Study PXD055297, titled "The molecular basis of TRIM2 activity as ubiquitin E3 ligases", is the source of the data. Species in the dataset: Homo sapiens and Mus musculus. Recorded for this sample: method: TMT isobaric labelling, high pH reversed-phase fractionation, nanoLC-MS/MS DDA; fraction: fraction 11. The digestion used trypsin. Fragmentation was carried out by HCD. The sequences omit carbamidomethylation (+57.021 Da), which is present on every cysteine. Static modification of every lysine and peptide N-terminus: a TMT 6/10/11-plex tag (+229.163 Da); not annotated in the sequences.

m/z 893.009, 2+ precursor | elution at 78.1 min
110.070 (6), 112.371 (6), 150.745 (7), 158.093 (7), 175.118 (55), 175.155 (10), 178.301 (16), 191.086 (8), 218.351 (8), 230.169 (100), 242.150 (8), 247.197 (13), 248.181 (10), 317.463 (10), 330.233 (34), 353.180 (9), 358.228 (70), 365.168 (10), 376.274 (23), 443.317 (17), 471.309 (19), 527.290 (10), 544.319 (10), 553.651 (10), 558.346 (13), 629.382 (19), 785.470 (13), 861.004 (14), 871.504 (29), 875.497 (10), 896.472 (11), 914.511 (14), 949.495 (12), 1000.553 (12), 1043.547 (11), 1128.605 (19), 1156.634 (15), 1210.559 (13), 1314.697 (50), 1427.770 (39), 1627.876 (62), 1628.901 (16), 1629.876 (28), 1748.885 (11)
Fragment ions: 175.118: y1 +R, 544.319: y4 +QQI, 785.470: y6 +QL, 914.511: y7 +E, 1043.547: y8 +E, 1156.634: y9 +L, 1314.697: y11 +SA, 1427.770: y12 +I, 358.228: b1 +Q, 471.309: b2 +I, 558.346: b3 +S, 629.382: b4 +A, 871.504: b6 +LE, 1000.553: b7 +E, 1128.605: b8 +Q, 158.093: y1-NH3, 527.290: y4-NH3, 330.233: a1, 443.317: a2, 242.150: internal QL, 230.169: tag ion
Proposed peptides:
1) QISALEEQLQQIR (firm, 99%)
Mods: only the fixed ones; Formula: C74[13C]4H134N21[15N]O25; Explained intensity: 64%; Measured neutral mass: 1784.003 Da